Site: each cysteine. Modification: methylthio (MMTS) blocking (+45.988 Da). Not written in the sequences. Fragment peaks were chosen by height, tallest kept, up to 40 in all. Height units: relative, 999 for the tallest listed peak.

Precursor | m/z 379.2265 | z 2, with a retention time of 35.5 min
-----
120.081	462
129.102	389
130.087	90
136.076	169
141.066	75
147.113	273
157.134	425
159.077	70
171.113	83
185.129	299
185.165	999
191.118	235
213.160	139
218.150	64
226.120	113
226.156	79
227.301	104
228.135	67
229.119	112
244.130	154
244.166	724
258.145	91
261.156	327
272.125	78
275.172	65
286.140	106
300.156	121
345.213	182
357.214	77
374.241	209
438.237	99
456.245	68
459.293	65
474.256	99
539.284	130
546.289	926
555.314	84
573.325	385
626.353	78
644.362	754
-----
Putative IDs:
1. IAVETPK [99%]
Modifications: none; Formula: C34H60N8O11; Theoretical neutral mass: 756.4382 Da; Precursor mass error: +0.4 ppm; Bond coverage: 6 of 6
Peak identities:
129.102  y1-H2O+
130.087  y1-NH3+
147.113  y1+
157.134  a2+
185.129  b2+
226.156  y2-H2O+
229.119  y4-NH3++
244.166  y2+
300.156  internal-AVE
345.213  y3+
456.245  y4-H2O+
474.256  y4+
555.314  y5-H2O+
573.325  y5+
626.353  y6-H2O+
644.362  y6+

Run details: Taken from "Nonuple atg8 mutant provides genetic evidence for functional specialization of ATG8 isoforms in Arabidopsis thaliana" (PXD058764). The sample originates from Arabidopsis thaliana. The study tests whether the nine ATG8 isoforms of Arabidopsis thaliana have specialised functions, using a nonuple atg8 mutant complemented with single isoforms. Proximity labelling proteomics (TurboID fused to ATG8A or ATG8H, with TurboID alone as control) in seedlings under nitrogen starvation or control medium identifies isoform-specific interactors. The sample: strain: Col-0; material: seedlings, 7-day-old; extract: streptavidin pull-down of biotinylated proteins, on-bead trypsin digest. The protease here was trypsin. Measured on Orbitrap Exploris 480 (HCD).